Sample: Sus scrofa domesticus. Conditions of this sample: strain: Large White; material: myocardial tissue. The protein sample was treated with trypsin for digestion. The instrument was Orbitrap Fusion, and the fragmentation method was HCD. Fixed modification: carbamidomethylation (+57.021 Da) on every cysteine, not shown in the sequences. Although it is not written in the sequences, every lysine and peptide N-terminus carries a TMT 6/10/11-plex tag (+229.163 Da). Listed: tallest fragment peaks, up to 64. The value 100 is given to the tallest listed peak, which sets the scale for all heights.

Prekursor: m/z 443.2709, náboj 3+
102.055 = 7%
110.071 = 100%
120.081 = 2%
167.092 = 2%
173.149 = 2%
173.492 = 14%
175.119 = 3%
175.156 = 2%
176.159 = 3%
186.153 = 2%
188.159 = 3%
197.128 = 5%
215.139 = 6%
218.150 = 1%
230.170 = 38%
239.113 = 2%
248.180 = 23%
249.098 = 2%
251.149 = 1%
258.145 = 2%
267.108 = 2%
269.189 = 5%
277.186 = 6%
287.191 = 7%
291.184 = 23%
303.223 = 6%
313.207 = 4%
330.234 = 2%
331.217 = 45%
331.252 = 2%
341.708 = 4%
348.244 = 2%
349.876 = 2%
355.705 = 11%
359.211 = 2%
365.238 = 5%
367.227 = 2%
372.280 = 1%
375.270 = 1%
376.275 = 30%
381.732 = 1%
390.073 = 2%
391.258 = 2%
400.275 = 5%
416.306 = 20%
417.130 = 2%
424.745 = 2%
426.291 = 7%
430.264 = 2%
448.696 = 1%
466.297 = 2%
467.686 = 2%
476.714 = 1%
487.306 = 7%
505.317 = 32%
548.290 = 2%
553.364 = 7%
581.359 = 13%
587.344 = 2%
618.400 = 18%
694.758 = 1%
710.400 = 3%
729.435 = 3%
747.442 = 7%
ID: TIHELEK
Match probability: 90%
Mods: only the fixed ones
Formula: C54[13C]8H104N12[15N]2O17
Monoisotopic mass: 1326.7913 Da
Neutral mass: 1326.791 Da
Order taken from the database: I2-H3
Fragment ions:
102.055 = 7% imm(E)
110.071 = 100% imm(H)
120.081 = 2% ?
167.092 = 2% ?
173.149 = 2% ?
173.492 = 14% ?
175.119 = 3% ?
175.156 = 2% ?
176.159 = 3% ?
186.153 = 2% ?
188.159 = 3% ?
197.128 = 5% ?
215.139 = 6% ?
218.150 = 1% ?
230.170 = 38% tag ion
239.113 = 2% internal-HE-CO
248.180 = 23% ?
249.098 = 2% internal-HE-H2O
251.149 = 1% internal-IH
258.145 = 2% ?
267.108 = 2% internal-HE
269.189 = 5% ?
277.186 = 6% ?
287.191 = 7% ?
291.184 = 23% b3++
303.223 = 6% a1
313.207 = 4% ?
330.234 = 2% ?
331.217 = 45% b1
331.252 = 2% ?
341.708 = 4% ?
348.244 = 2% ?
349.876 = 2% ?
355.705 = 11% b4++
359.211 = 2% ?
365.238 = 5% ?
367.227 = 2% ?
372.280 = 1% ?
375.270 = 1% ?
376.275 = 30% y1
381.732 = 1% ?
390.073 = 2% ?
391.258 = 2% ?
400.275 = 5% ?
416.306 = 20% a2
417.130 = 2% ?
424.745 = 2% ?
426.291 = 7% b2-H2O
430.264 = 2% ?
448.696 = 1% ?
466.297 = 2% ?
467.686 = 2% ?
476.714 = 1% ?
487.306 = 7% y2-H2O
505.317 = 32% y2
548.290 = 2% ?
553.364 = 7% a3
581.359 = 13% b3
587.344 = 2% ?
618.400 = 18% y3
694.758 = 1% ?
710.400 = 3% b4
729.435 = 3% y4-H2O
747.442 = 7% y4